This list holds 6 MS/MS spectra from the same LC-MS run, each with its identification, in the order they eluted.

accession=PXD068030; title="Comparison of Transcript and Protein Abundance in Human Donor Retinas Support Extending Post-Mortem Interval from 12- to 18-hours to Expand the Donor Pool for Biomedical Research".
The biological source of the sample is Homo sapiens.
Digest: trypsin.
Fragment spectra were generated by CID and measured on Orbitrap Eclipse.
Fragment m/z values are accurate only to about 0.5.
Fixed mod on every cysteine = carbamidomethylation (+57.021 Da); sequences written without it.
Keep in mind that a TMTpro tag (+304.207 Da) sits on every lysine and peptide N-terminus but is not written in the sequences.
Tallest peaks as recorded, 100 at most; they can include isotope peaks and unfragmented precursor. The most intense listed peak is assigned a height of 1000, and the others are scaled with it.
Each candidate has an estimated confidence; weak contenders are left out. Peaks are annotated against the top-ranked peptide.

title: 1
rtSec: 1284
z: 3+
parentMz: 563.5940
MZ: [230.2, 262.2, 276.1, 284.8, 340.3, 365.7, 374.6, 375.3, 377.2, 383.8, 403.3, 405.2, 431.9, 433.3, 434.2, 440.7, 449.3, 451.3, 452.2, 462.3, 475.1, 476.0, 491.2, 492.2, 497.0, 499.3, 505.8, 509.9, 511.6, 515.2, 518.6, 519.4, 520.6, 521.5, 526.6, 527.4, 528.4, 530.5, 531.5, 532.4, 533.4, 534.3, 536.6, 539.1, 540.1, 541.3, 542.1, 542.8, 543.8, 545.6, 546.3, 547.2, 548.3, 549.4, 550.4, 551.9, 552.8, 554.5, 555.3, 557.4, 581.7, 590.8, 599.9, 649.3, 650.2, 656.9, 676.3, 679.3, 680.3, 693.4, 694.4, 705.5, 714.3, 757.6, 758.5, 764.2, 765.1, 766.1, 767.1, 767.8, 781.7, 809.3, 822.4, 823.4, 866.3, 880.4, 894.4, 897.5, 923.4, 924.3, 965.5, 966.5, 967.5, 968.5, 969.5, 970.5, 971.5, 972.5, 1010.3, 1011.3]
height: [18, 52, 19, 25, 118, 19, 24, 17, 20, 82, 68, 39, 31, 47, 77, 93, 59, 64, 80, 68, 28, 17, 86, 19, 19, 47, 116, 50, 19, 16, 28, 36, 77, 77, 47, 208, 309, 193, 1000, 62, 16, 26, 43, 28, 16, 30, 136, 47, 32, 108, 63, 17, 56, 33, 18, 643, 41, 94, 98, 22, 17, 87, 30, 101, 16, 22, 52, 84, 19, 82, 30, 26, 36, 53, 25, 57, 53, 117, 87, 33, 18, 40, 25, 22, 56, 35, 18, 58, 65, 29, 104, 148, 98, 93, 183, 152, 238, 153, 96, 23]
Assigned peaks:
* 262.2 = y2 +SR
* 491.2 = y4 +ND
* 649.3 = y6 +SA
* 809.3 = y7 +C
* 405.2 = y7++
* 866.3 = y8 +G
* 923.4 = y9 +G
* 462.3 = y9++
* 1010.3 = y10 +S
* 505.8 = y10++
* 452.2 = b1 +M(+15.99)
* 679.3 = b3 +VQ
* 340.3 = b3++
* 383.8 = b4++ +S
* 880.4 = b6 +GG
* 440.7 = b6++
* 555.3 = b8-H2O++
* 590.8 = b9-H2O++
* 492.2 = y4 isotope
* 650.2 = y6 isotope
* 680.3 = b3 isotope
* 924.3 = y9 isotope
* 1011.3 = y10 isotope
Peptide candidates:
- M(+15.99)VQSGGCSANDSR (confidence 0.90)
Formula: C58[13C]7H110N20[15N]2O26S2; Error: +1.4 ppm; Bonds covered: 8 of 12; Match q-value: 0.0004; Residues the ladder does not order: V2-Q3, S8-A9, N10-D11, S12-R13

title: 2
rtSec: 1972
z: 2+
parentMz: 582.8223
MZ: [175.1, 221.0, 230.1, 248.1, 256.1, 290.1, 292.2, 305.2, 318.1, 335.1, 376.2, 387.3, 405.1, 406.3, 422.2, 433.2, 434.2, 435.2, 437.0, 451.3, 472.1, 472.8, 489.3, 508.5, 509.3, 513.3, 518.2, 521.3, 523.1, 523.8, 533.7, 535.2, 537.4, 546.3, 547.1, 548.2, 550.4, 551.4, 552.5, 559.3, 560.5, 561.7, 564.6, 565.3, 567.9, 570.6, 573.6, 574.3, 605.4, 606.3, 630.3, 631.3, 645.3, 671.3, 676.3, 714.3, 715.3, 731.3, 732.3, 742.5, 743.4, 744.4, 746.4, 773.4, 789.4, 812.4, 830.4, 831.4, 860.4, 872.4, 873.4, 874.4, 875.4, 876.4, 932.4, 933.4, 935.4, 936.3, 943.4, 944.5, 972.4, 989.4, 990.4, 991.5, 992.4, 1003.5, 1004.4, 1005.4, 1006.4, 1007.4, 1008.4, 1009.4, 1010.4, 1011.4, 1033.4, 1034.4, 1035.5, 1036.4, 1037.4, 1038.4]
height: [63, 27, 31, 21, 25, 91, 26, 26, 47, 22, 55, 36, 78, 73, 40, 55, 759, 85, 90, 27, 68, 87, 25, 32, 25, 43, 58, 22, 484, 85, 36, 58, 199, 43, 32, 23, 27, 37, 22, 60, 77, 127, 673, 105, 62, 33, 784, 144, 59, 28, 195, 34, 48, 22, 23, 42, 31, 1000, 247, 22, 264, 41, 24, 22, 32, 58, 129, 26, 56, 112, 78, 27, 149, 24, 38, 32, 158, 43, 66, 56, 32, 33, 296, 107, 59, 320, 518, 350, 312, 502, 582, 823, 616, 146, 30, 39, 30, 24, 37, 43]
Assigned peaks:
* 175.1 = y1 +R
* 335.1 = y2 +C
* 422.2 = y3 +S
* 535.2 = y4 +L
* 731.3 = y6 +PV
* 434.2 = b1 +E
* 630.3 = b3 +PV
* 743.4 = b4 +L
* 830.4 = b5 +S
* 990.4 = b6 +C
* 405.1 = y3-NH3
* 518.2 = y4-NH3
* 513.3 = b2-H2O
* 812.4 = b5-H2O
* 972.4 = b6-H2O
* 573.6 = precursor-H2O++
* 435.2 = b1 isotope
* 631.3 = b3 isotope
* 732.3 = y6 isotope
* 744.4 = b4 isotope
* 831.4 = b5 isotope
* 991.5 = b6 isotope
Peptide candidates:
- EPVLSCR (confidence 0.98)
Formula: C43[13C]7H86N12[15N]2O15S; Error: +0.6 ppm; Bonds covered: 5 of 6; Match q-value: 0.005; Residues the ladder does not order: P2-V3

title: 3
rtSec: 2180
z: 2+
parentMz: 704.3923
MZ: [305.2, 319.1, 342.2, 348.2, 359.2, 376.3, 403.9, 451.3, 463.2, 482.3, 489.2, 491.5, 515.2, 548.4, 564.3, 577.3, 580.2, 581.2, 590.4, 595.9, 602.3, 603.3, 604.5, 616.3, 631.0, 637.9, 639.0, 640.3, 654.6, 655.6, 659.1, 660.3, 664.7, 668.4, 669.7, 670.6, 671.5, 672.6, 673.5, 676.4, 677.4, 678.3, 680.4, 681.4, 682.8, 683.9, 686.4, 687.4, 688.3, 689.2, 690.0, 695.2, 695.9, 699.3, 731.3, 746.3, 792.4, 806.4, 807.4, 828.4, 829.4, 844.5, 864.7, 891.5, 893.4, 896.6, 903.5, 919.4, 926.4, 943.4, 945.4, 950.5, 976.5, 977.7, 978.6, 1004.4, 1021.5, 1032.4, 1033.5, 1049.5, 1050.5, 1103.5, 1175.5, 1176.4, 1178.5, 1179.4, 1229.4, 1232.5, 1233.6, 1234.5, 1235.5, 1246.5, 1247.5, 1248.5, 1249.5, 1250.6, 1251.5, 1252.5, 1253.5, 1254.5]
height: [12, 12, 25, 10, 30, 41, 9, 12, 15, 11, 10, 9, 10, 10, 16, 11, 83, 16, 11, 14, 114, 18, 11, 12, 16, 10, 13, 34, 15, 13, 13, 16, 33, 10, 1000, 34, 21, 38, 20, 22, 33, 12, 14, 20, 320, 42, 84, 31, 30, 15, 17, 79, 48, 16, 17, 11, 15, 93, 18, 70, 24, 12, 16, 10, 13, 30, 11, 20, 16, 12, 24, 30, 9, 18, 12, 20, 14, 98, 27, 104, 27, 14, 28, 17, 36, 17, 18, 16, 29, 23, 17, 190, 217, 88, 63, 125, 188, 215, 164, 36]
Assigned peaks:
* 359.2 = y3 +PSR
* 602.3 = y6 +SGV
* 945.4 = y9 +TLE
* 1032.4 = y10 +S
* 376.3 = b1 +A
* 677.4 = b4 +STL
* 806.4 = b5 +E
* 950.5 = b7 +SG
* 1049.5 = b8 +V
* 1233.6 = b10 +PS
* 342.2 = y3-NH3
* 603.3 = y6 isotope
* 678.3 = b4 isotope
* 807.4 = b5 isotope
* 1033.5 = y10 isotope
* 1050.5 = b8 isotope
* 1234.5 = b10 isotope
Peptide candidates:
- ASTLESGVPSR (confidence 0.90)
Formula: C53[13C]7H103N15[15N]2O21; Error: +0.7 ppm; Bonds covered: 7 of 10; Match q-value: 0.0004; Residues the ladder does not order: T3-L4, S6-G7, P9-S10

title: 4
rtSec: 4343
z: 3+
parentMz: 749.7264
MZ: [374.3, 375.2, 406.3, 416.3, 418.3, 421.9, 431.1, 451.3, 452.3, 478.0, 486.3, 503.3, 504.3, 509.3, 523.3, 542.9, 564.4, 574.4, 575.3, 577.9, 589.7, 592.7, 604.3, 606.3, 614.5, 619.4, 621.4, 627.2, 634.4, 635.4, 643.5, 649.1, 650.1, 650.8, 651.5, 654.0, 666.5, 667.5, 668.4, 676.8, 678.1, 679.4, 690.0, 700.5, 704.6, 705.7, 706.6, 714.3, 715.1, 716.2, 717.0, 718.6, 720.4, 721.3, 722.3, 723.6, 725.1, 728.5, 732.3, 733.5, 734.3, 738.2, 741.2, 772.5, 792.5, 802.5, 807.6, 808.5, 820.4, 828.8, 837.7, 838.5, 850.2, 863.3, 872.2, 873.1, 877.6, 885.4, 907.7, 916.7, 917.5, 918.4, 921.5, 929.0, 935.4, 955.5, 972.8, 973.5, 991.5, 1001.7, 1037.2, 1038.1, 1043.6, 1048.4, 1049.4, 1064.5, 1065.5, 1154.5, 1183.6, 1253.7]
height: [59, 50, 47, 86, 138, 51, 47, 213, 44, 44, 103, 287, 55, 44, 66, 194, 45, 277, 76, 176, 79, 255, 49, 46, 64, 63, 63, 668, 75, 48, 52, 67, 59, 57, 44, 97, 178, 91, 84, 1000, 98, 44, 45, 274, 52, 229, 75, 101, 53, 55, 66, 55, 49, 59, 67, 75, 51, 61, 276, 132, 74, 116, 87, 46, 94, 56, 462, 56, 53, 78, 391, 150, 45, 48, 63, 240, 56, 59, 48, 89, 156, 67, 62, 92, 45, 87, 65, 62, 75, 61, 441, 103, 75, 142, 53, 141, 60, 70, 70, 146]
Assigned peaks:
* 416.3 = y3 +QIR
* 503.3 = y4 +S
* 634.4 = y5 +M
* 820.4 = y7 +DA
* 1064.5 = y9 +DE
* 418.3 = b1 +I
* 643.5 = b3 +PQ
* 1183.6 = b8
* 592.7 = b8++
* 714.3 = b10++ +DE
* 807.6 = b12++ +DA
* 873.1 = b13++ +M
* 916.7 = b14++ +S
* 1037.2 = b16++ +QI
* 486.3 = y4-NH3 or b6++
* 705.7 = b10-H2O++ or y6
* 504.3 = y4 isotope
* 1065.5 = y9 isotope
Peptide candidates:
- IPQQAELVDEDAMSQIR (confidence 0.90)
Formula: C89[13C]7H160N24[15N]2O33S; Error: +1.6 ppm; Bonds covered: 8 of 16; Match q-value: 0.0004; Residues the ladder does not order: P2-Q3, Q4-V8, D9-E10, D11-A12, Q15-I16

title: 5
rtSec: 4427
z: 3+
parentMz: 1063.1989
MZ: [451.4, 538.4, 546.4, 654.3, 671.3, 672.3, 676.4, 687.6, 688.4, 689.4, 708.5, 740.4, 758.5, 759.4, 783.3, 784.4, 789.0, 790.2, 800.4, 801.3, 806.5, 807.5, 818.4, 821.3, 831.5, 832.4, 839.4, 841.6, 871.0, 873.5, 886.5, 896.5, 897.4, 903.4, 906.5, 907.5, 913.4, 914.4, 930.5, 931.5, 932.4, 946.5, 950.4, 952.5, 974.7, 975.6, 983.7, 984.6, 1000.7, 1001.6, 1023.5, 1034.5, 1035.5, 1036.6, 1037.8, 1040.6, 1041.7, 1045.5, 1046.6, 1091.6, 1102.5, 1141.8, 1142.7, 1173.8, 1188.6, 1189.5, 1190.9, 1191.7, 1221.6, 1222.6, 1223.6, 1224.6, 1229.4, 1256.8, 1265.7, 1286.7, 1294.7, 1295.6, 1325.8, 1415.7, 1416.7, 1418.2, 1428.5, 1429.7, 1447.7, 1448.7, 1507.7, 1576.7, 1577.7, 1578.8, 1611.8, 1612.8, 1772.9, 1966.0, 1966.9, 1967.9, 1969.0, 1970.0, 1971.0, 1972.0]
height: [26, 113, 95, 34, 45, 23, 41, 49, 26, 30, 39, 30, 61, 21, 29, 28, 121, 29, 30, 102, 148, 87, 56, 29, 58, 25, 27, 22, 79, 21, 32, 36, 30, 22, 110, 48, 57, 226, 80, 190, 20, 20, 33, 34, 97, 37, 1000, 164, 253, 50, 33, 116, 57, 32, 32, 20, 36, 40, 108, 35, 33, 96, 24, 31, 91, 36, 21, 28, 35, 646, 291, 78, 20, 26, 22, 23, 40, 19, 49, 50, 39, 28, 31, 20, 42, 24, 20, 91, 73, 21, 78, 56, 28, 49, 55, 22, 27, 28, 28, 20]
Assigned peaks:
* 451.4 = y1 +K
* 538.4 = y2 +S
* 758.5 = y4 +GY
* 873.5 = y5 +D
* 930.5 = y6 +G
* 1188.6 = y8 +EE
* 1415.7 = y10 +NI
* 1611.8 = y12 +PV
* 806.5 = y12++
* 871.0 = y13++ +E
* 1966.0 = y15 +PQ
* 983.7 = y15++
* 1141.8 = y18++ +QGM
* 1256.8 = y20++ +MV
* 676.4 = b3 +EEI
* 906.5 = b5 +MV
* 1034.5 = b6 +Q
* 1091.6 = b7 +G
* 546.4 = b7++
* 1222.6 = b8 +M
* 1447.7 = b10 +PQ
* 1576.7 = b11 +E
* 789.0 = b11++
* 1772.9 = b13 +PV
* 1000.7 = b15++ +NI
* 1325.8 = b21++
* 740.4 = y4-H2O
* 913.4 = y6-NH3
* 974.7 = y15-H2O++
* 759.4 = y4 isotope
* 907.5 = b5 isotope
* 1035.5 = b6 isotope
* 1189.5 = y8 isotope
* 1223.6 = b8 isotope
* 1416.7 = y10 isotope
* 1448.7 = b10 isotope
* 1577.7 = b11 isotope
* 1612.8 = y12 isotope
* 1966.9 = y15 isotope
Peptide candidates:
- EEIMVQGMPQEPVNIEEGDGYSK (confidence 0.99)
Formula: C125[13C]14H221N29[15N]4O47S2; Error: +1.2 ppm; Bonds covered: 14 of 22; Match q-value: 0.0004; Residues the ladder does not order: E1-I3, M4-V5, P9-Q10, P12-V13, N14-I15, G20-Y21

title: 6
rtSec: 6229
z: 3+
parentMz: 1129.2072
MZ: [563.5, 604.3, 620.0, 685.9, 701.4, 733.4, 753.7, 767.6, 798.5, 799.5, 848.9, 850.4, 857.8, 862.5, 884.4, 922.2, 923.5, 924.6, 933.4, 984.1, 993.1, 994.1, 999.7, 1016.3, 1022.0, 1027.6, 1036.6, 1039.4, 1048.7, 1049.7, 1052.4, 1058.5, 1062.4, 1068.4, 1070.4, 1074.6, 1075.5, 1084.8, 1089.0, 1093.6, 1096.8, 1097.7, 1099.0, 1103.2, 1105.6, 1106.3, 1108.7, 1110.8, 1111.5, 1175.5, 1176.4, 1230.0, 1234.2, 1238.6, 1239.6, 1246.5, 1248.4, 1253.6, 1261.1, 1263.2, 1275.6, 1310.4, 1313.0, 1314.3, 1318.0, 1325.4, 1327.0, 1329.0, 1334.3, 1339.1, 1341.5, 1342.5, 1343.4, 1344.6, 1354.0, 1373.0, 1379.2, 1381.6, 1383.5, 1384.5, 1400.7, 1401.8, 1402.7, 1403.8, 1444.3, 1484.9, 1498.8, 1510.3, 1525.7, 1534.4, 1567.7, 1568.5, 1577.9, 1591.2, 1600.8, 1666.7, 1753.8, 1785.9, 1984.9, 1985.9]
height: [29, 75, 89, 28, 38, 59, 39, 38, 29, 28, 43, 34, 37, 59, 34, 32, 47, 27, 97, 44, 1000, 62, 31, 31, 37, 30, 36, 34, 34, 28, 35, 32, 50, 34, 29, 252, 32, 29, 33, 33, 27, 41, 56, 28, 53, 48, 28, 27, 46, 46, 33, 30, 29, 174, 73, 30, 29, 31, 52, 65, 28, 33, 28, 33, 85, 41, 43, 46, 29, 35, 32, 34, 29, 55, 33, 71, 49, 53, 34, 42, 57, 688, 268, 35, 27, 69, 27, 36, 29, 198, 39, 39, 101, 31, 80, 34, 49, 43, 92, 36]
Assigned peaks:
* 604.3 = y5
* 733.4 = y6 +E
* 862.5 = y7 +E
* 933.4 = y8 +A
* 1062.4 = y9 +E
* 1175.5 = y10 +L
* 1600.8 = y15
* 1984.9 = y19
* 993.1 = y19++
* 1074.6 = y20++ +Y
* 1238.6 = b8
* 620.0 = b8++
* 1401.8 = b9 +Y
* 1498.8 = b10 +P
* 1785.9 = b13 +DTA
* 1534.4 = b25++
* 1577.9 = b26++ +S
* 1318.0 = b22-H2O++
* 1176.4 = y10 isotope
* 1239.6 = b8 isotope
* 1402.7 = b9 isotope
* 1985.9 = y19 isotope
Peptide candidates:
- SDLFQDDLYPDTAGPEAALEAEEWVSGR (confidence 0.99)
Formula: C143[13C]7H222N34[15N]2O53; Error: +1.2 ppm; Bonds covered: 12 of 27; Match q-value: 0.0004; Residues the ladder does not order: S1-L8, D11-A13, G14-A18, W24-V25, G27-R28